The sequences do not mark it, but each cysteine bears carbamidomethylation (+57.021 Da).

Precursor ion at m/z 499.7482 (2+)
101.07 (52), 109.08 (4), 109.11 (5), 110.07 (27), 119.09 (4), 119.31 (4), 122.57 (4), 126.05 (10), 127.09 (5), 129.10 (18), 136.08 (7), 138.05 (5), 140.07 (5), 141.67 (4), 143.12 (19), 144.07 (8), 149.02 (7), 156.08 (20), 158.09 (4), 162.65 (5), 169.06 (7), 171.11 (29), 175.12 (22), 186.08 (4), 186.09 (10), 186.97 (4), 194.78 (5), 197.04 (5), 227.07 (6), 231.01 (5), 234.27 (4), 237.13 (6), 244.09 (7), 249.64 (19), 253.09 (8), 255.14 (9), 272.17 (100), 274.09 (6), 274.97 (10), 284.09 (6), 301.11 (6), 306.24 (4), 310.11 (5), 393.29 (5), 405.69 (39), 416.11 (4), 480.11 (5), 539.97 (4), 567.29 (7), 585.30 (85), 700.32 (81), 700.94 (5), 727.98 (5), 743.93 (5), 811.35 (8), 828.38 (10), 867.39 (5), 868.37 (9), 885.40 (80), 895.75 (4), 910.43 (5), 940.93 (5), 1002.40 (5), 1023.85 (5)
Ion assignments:
- 175.12: y1 +R
- 272.17: y2 +P
- 249.64: y4(2+) +PE
- 585.30: y5 +S
- 700.32: y6 +D
- 828.38: y7 +Q
- 885.40: y8 +G
- 171.11: b2 +LG
- 158.09: y1-NH3
- 255.14: y2-NH3
- 567.29: y5-H2O
- 811.35: y7-NH3
- 405.69: y7-H2O(2+)
- 867.39: y8-H2O
- 868.37: y8-NH3
- 143.12: a2
- 186.09: int(GQ)
- 244.09: int(QD)
- 301.11: int(GQD)
- 101.07: Imm-Q
Sequence: LGQDSPEPR
Est. probability: 0.99
Chemical formula: C41H67N13O16
Monoisotopic mass: 997.4829 Da
Explained intensity: 68%
Bonds covered: 7 of 8
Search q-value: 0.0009
From protein: Plexin domain containing 2 (PLXDC2, F6QFQ3)
Organism: Equus caballus
Stretches of unproven order: P6-E7

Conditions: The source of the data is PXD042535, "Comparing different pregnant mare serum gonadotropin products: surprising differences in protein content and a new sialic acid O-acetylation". Species: Equus caballus. 50 µg of each product digested by modified FASP (3K MWCO filter, DTT reduction, iodoacetamide alkylation) with trypsin or GluC for 16 h, C18 ZipTip desalting; LC-MS/MS on Q Exactive. Conditions of this sample: material: pregnant mare serum gonadotropin product; product: company D. Protease used: trypsin. Source instrument: Q Exactive.